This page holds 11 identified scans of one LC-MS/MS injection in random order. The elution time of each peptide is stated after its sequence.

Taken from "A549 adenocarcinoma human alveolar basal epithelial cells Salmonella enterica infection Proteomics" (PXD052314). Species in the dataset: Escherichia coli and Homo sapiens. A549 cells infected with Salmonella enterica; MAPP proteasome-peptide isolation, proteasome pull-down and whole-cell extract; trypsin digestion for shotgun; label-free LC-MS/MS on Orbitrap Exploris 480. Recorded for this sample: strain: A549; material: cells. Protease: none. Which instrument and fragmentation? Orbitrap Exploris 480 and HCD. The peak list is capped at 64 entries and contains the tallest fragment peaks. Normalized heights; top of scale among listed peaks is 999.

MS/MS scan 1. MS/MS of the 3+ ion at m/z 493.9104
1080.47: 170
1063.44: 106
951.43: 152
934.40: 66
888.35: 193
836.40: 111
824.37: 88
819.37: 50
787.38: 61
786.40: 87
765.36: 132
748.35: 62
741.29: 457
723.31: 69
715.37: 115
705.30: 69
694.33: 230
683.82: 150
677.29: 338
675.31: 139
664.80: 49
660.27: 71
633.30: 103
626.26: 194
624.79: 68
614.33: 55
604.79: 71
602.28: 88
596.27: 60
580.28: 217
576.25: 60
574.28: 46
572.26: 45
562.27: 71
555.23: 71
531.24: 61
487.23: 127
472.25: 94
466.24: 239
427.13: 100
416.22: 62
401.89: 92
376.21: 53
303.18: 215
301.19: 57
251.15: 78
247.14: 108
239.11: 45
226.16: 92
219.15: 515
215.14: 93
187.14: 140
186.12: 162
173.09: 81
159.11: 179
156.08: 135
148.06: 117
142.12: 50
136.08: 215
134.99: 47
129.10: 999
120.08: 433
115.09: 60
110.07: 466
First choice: ITGKEDAANNYARG
Estimated probability: 99%
Also possible: none close
Fragment matches: 677.29: y(6)-NH3+, 466.24: y(4)+, 694.33: y(6)+, 580.28: y(5)+, 136.08: Imm-Y, 303.18: y(3)+, 1080.47: y(10)+, 951.43: y(9)+, 683.82: y(13)++, 187.14: a(2)+, 675.31: y(13)-NH3++, 765.36: y(7)+, 715.37: b(7)+, 836.40: y(8)+, 1063.44: y(10)-NH3+, 633.30: y(12)++, 215.14: b(2)+, 786.40: b(8)+, 604.79: y(11)++, 624.79: b(12)++, 934.40: y(9)-NH3+, 748.35: y(7)-NH3+, 416.22: internal TGKE, 596.27: y(11)-NH3++, 819.37: y(8)-NH3+
tR = 18.1 min

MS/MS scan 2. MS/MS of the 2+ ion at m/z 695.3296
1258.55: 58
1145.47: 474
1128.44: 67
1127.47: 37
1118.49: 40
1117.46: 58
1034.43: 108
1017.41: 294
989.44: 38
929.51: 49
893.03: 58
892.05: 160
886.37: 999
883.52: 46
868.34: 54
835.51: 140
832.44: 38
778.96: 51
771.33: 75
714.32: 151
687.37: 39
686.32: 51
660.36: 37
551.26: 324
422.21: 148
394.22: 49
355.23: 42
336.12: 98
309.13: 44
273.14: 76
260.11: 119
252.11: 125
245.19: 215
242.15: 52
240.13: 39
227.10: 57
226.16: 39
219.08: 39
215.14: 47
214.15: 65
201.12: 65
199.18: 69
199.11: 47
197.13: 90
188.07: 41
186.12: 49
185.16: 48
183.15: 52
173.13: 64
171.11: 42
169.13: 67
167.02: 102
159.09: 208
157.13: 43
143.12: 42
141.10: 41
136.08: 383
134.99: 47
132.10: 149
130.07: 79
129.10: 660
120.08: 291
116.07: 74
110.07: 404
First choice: HNGIEYGDMQLI
Estimated probability: 99%
Also possible: none close
Fragment matches: 886.37: b(8)+, 1145.47: b(10)+, 110.07: Imm-H, 136.08: Imm-Y, 551.26: b(5)+, 1017.41: b(9)+, 245.19: y(2)+, 714.32: b(6)+, 132.10: y(1)+, 422.21: b(4)+, 252.11: b(2)+, 260.11: internal MQ, 336.12: internal YGD, 1128.44: b(10)-NH3+, 214.15: internal QL-CO, 1258.55: b(11)+, 242.15: internal QL, 686.32: precursor-H2O++, 394.22: a(4)+, 309.13: b(3)+, 355.23: y(3)-H2O+, 171.11: internal GI, 143.12: internal GI-CO
tR = 64.2 min

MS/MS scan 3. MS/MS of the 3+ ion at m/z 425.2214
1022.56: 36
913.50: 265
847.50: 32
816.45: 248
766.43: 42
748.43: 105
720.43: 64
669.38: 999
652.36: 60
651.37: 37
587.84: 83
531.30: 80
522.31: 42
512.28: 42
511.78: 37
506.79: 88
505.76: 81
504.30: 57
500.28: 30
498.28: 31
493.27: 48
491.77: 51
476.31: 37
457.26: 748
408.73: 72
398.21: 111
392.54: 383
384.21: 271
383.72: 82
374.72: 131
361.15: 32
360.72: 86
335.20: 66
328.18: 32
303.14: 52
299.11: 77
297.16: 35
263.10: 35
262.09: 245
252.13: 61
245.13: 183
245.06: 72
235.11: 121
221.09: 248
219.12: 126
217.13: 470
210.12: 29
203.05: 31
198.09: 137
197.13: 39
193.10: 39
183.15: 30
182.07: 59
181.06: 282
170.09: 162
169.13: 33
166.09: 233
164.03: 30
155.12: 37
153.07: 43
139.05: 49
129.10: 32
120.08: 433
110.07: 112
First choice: NM(+15.99)VPFPRLHF
Estimated probability: 99%
Also possible: none close
Fragment matches: 669.38: y(5)+, 457.26: y(7)++, 217.13: internal PF-CO, 120.08: Imm-F, 913.50: y(7)+, 816.45: y(6)+, 262.09: b(2)+, 166.09: y(1)+, 245.13: internal PF, 198.09: b(2)-CH4SO+, 110.07: Imm-H, 748.43: internal PFPRLH, 506.79: y(8)++, 245.06: b(2)-NH3+, 408.73: y(6)++, 335.20: y(5)++, 652.36: y(5)-NH3+, 504.30: internal PRLH, 303.14: y(2)+, 197.13: internal VP, 297.16: b(3)-CH4SO+, 169.13: internal VP-CO, 361.15: b(3)+, 498.28: y(8)-NH3++
tR = 62.7 min

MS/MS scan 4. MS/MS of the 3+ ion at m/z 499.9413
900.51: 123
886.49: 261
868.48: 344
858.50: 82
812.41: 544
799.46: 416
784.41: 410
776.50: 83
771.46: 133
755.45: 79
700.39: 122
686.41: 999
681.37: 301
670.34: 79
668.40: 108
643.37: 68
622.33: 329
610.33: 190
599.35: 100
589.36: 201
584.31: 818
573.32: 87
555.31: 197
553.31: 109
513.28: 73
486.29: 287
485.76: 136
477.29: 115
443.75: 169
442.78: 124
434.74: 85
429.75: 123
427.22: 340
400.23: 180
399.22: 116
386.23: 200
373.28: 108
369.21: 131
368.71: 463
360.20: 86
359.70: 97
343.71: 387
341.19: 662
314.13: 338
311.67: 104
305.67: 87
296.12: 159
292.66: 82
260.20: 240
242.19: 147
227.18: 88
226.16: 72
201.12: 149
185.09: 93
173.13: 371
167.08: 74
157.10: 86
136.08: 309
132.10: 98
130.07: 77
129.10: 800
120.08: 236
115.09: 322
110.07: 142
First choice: AGLRGEPMPSELKL
Estimated probability: 99%
Also possible: none close
Fragment matches: 686.41: y(6)+, 584.31: b(6)+, 341.19: b(7)++, 812.41: b(8)+, 784.41: a(8)+, 343.71: y(6)++, 427.22: internal PSEL, 314.13: internal PSE, 681.37: b(7)+, 260.20: y(2)+, 589.36: y(5)+, 555.31: internal PSELK, 296.12: internal PSE-H2O, 242.19: y(2)-H2O+, 668.40: y(6)-H2O+, 373.28: y(3)+, 132.10: y(1)+, 292.66: b(6)++
tR = 55.0 min

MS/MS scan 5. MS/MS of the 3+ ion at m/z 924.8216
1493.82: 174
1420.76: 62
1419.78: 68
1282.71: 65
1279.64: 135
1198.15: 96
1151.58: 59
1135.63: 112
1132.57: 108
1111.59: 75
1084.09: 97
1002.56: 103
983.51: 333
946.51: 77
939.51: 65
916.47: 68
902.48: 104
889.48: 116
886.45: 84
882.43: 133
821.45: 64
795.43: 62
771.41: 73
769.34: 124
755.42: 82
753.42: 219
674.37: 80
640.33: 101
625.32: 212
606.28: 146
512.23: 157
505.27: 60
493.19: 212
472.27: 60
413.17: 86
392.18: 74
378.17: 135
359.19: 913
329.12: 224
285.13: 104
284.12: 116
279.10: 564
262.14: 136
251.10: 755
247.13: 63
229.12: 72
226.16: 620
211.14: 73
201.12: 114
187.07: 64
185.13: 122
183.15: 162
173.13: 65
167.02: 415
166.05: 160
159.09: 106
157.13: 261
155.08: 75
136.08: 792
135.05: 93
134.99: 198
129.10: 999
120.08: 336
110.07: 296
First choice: DYVDLYLIHFPVSVKPGEEVIPKD
Estimated probability: 99%
Also possible: none close
Fragment matches: 359.19: y(3)+, 136.08: Imm-Y, 251.10: a(2)+, 226.16: internal KP, 279.10: b(2)+, 120.08: Imm-F, 983.51: y(9)+, 110.07: Imm-H, 493.19: b(4)+, 625.32: internal PGEEVI, 1493.82: y(14)+, 183.15: internal IP-CO, 512.23: internal PGEEV, 606.28: b(5)+, 262.14: y(2)+, 378.17: b(3)+, 1279.64: b(10)+, 882.43: b(7)+, 769.34: b(6)+, 284.12: internal PGE, 889.48: y(16)++, 201.12: internal DL-CO, 1132.57: b(9)+, 285.13: internal HF, 1002.56: y(18)++, 640.33: b(10)++, 1084.09: y(19)++, 1198.15: y(21)++, 413.17: internal PGEE, 886.45: y(8)+, 1111.59: y(10)+, 155.08: internal PG, 392.18: internal DLY, 211.14: internal IP, 229.12: internal DL, 187.07: internal GE, 472.27: y(4)+, 505.27: internal DLYL
tR = 85.6 min

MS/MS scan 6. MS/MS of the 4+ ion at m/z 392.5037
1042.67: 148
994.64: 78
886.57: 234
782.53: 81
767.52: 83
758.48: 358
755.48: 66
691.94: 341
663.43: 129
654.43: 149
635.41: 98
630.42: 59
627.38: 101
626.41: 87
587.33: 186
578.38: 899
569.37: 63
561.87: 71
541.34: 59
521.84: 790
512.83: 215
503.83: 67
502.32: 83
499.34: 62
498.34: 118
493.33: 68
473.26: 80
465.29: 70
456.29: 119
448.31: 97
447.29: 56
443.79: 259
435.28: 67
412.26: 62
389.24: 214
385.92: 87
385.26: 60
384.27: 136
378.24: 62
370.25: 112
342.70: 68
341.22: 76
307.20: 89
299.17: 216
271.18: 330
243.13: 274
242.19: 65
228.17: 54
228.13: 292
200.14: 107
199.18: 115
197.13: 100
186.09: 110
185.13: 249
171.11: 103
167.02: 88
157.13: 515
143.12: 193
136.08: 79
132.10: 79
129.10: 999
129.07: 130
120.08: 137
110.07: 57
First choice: LAGGIIGVKGAKIKEL
Estimated probability: 99%
Also possible: none close
Fragment matches: 578.38: y(11)++, 521.84: y(10)++, 157.13: a(2)+, 758.48: y(7)+, 691.94: y(14)++, 271.18: a(4)+, 228.13: internal GGI, 243.13: y(2)-H2O+, 443.79: y(8)++, 185.13: b(2)+, 886.57: y(8)+, 299.17: b(4)+, 512.83: y(10)-H2O++, 389.24: y(3)+, 143.12: internal GI-CO, 654.43: y(13)-H2O++, 1042.67: y(10)+, 129.07: internal AG, 663.43: y(13)++, 370.25: internal GAKI, 186.09: internal AGG, 200.14: internal AK, 171.11: internal GI, 307.20: y(5)-NH3++, 385.92: y(11)+++, 626.41: y(12)-NH3++, 502.32: y(4)+, 132.10: y(1)+, 341.22: internal GGII, 493.33: y(9)++, 435.28: y(8)-NH3++, 242.19: internal KI, 569.37: y(11)-H2O++, 412.26: b(5)+, 630.42: y(5)+
tR = 48.5 min

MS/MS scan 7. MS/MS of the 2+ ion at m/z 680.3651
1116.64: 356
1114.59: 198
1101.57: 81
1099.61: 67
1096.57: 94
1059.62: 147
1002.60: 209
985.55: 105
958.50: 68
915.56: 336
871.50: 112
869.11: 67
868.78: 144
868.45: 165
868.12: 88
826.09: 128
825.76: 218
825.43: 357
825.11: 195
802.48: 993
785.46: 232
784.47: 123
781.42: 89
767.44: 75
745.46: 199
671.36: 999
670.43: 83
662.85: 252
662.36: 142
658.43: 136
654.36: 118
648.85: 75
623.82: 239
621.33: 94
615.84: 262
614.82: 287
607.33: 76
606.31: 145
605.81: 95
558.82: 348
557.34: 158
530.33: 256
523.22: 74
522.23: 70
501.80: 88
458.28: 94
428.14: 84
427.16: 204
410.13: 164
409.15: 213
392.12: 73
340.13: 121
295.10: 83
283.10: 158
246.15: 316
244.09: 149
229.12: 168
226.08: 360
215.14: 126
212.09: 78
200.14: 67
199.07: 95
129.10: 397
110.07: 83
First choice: ENGGSLGSKKGVNL
Estimated probability: 99%
Also possible: none close
Fragment matches: 671.36: precursor-H2O++, 802.48: y(8)+, 226.08: b(2)-H2O+, 1116.64: y(12)+, 558.82: y(12)++, 915.56: y(9)+, 246.15: y(2)+, 614.82: b(13)++, 615.84: y(13)++, 530.33: y(5)+, 785.46: y(8)-NH3+, 1002.60: y(10)+, 427.16: b(5)-H2O+, 745.46: y(7)+, 1114.59: b(12)+, 229.12: y(2)-NH3+, 283.10: b(3)-H2O+, 244.09: b(2)+, 1059.62: y(11)+, 606.31: b(13)-NH3++, 658.43: y(6)+, 784.47: y(8)-H2O+, 340.13: b(4)-H2O+, 605.81: b(13)-H2O++, 458.28: y(9)++, 1096.57: b(12)-H2O+, 501.80: y(10)++, 428.14: b(5)-NH3+, 607.33: y(13)-NH3++, 958.50: b(10)+, 1099.61: y(12)-NH3+
tR = 28.1 min

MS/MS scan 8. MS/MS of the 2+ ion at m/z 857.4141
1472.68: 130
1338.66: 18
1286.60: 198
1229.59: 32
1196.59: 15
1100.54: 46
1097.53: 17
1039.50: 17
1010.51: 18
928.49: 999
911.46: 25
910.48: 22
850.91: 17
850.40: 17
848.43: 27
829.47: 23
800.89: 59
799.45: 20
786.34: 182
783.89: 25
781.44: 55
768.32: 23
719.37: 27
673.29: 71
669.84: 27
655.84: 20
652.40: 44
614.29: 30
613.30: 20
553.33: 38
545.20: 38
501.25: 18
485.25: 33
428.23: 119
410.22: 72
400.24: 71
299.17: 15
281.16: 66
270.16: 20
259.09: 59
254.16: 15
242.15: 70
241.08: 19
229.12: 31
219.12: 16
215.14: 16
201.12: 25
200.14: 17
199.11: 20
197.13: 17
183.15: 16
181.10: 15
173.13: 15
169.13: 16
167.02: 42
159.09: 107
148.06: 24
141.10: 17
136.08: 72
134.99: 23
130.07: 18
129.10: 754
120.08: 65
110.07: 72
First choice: (+42.01)-AKWGEGDPRWIVEE
Estimated probability: 99%
Also possible: none close
Fragment matches: 928.49: y(7)+, 1286.60: y(11)+, 786.34: b(7)+, 1472.68: y(12)+, 428.23: b(3)+, 159.09: Imm-W, 410.22: b(3)-H2O+, 400.24: a(3)+, 242.15: b(2)+, 259.09: y(2)-H2O+, 800.89: y(13)++, 781.44: internal PRWIVE, 1100.54: y(9)+, 652.40: internal PRWIV, 553.33: internal PRWI, 485.25: b(4)+, 1229.59: y(10)+, 229.12: internal VE, 614.29: b(5)+, 669.84: b(11)++, 719.37: b(12)++, 911.46: y(7)-NH3+, 783.89: b(13)++, 201.12: internal VE-CO, 148.06: y(1)+, 910.48: y(7)-H2O+, 613.30: b(10)++, 501.25: internal KWGE, 1338.66: b(11)+, 1039.50: b(9)+, 254.16: internal PR
tR = 66.7 min

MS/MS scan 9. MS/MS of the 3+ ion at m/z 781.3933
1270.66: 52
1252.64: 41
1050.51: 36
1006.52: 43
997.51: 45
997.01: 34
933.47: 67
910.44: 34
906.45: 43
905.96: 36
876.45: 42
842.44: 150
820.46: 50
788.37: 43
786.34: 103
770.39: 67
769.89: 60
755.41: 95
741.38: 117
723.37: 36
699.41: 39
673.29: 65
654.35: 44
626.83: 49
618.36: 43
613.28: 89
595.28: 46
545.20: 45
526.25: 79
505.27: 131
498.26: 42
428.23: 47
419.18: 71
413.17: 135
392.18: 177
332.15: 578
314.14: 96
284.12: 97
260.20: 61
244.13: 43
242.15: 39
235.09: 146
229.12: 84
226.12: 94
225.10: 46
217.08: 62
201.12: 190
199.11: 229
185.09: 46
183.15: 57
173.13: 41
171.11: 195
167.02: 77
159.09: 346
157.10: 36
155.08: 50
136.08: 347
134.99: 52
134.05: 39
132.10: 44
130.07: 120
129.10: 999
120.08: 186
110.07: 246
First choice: DLYLIHSPMSLKPGEELSPTD
Estimated probability: 99%
Also possible: none close
Fragment matches: 332.15: y(3)+, 136.08: Imm-Y, 110.07: Imm-H, 201.12: a(2)+, 392.18: b(3)+, 842.44: b(7)+, 235.09: y(2)+, 413.17: internal PGEE, 505.27: b(4)+, 284.12: internal PGE, 314.14: y(3)-H2O+, 755.41: b(6)+, 613.28: internal PGEELS, 229.12: b(2)+, 526.25: internal PGEEL, 419.18: y(4)+, 217.08: y(2)-H2O+, 1270.66: b(11)+, 626.83: b(11)-H2O++, 997.51: b(18)-H2O++ M+1, 618.36: b(5)+, 1252.64: b(11)-H2O+, 134.05: y(1)+, 905.96: b(16)++, 997.01: b(18)-H2O++
tR = 72.2 min

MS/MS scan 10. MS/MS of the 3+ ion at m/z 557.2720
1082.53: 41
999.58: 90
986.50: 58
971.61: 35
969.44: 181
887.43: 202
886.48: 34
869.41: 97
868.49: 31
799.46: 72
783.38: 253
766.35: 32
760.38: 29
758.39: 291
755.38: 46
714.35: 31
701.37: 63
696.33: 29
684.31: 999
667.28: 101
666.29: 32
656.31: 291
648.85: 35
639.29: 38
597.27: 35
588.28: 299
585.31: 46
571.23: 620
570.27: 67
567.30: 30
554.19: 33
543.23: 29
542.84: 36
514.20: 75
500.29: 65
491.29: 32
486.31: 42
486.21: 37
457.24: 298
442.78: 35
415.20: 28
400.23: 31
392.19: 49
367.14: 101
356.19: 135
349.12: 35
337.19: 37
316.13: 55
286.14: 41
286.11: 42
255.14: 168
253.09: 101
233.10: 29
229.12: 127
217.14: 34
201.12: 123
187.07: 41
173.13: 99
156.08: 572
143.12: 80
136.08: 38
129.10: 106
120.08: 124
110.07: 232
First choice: HDNFGIVEGLMTTVH
Estimated probability: 99%
Also possible: none close
Fragment matches: 684.31: b(6)+, 571.23: b(5)+, 156.08: y(1)+, 588.28: y(5)+, 457.24: y(4)+, 656.31: a(6)+, 758.39: y(7)+, 783.38: b(7)+, 110.07: Imm-H, 887.43: y(8)+, 969.44: b(9)+, 255.14: y(2)+, 356.19: y(3)+, 229.12: internal VE, 120.08: Imm-F, 201.12: internal TV, 367.14: b(3)+, 253.09: b(2)+, 667.28: b(6)-NH3+, 173.13: internal TV-CO, 869.41: y(8)-H2O+, 514.20: b(4)+, 570.27: y(5)-H2O+, 701.37: y(6)+, 986.50: y(9)+, 392.19: b(7)++, 755.38: a(7)+, 286.11: b(5)++, 187.07: internal EG, 286.14: internal VEG, 1082.53: b(10)+, 486.21: a(4)+, 349.12: b(3)-H2O+, 554.19: b(5)-NH3+, 766.35: b(7)-NH3+, 543.23: a(5)+, 233.10: internal MT
tR = 72.1 min

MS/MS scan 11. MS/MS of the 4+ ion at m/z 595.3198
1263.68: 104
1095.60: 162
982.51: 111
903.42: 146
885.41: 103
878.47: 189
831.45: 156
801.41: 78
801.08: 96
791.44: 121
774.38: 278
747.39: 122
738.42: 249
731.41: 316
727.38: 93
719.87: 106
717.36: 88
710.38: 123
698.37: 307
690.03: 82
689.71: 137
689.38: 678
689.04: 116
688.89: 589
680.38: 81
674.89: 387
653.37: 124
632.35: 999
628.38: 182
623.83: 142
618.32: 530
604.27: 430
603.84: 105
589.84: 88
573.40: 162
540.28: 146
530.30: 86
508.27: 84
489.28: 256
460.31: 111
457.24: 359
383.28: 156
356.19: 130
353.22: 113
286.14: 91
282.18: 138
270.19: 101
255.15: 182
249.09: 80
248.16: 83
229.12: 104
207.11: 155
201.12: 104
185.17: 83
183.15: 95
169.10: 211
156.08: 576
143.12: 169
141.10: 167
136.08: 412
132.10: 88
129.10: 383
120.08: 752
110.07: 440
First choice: APLAKVIHDNFGIVEGLM(+15.99)TTVH
Estimated probability: 99%
Also possible: none close
Fragment matches: 632.35: b(12)++, 120.08: Imm-F, 688.89: b(13)++, 156.08: y(1)+, 110.07: Imm-H, 457.24: y(4)+, 774.38: y(7)+, 738.42: b(14)++, 169.10: b(2)+, 255.15: y(2)+, 141.10: a(2)+, 831.45: b(16)++, 540.28: y(5)-CH4SO+, 903.42: y(8)+, 623.83: b(12)-NH3++, 282.18: b(3)+, 356.19: y(3)+, 710.38: y(7)-CH4SO+, 353.22: b(4)+, 603.84: b(11)++, 1263.68: b(12)+, 201.12: internal TV, 229.12: internal VE, 885.41: y(8)-H2O+, 286.14: internal VEG, 717.36: y(6)+, 530.30: b(10)++, 680.38: b(13)-NH3++, 249.09: internal M(+15.99)T
tR = 72.2 min